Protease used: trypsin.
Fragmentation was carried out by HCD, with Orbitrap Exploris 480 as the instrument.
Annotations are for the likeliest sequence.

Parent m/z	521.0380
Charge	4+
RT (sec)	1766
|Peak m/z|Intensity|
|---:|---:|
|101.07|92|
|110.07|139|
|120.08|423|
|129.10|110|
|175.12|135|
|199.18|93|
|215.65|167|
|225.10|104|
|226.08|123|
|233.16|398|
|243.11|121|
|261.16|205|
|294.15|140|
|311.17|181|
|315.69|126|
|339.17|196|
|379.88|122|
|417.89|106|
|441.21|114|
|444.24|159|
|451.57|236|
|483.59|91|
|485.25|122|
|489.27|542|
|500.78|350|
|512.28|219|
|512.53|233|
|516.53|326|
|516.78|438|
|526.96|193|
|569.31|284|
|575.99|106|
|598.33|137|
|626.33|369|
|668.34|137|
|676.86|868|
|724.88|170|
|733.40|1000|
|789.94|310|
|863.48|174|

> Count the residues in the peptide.
17 amino acid residues.

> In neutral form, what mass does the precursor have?
Mass (neutral) 2080.123 Da, computed as (m/z − 1.00728) × 4.

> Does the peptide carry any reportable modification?
Negative.

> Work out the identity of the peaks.
y12^2 = 733.40; y11^2 = 676.86; y12^3 = 489.27; p-17^4 = 516.78; F immonium = 120.08; int. IF-28 = 233.16; y10^2 = 626.33; y8^2 = 500.78; p-18^4 = 516.53; y13^2 = 789.94; y9^2 = 569.31; y11^3 = 451.57; int. IF = 261.16; b3-17 = 339.17; y13^3 = 526.96; y14^2 = 863.48; y12-17^2 = 724.88; y3^2 = 215.65; y7^2 = 444.24; H immonium = 110.07; y11-17^2 = 668.34; b5-18 = 598.33; y1 = 175.12; y5^2 = 315.69; b2-17 = 226.08; b4-18 = 485.25; y9^3 = 379.88; b2 = 243.11; y14^3 = 575.99; y10^3 = 417.89; b2-18 = 225.10; a1 = 101.07

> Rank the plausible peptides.
QNIFILTNHLQEAEVRR (confidence 99%)

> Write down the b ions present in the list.
b2.

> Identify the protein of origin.
mannose-1-phosphate guanylyltransferase (Amuc_1192, B2URD2), residues 52 to 68.

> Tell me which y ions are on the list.
y1, y3, y5, y7, y8, y9, y10, y11, y12, y13 and y14.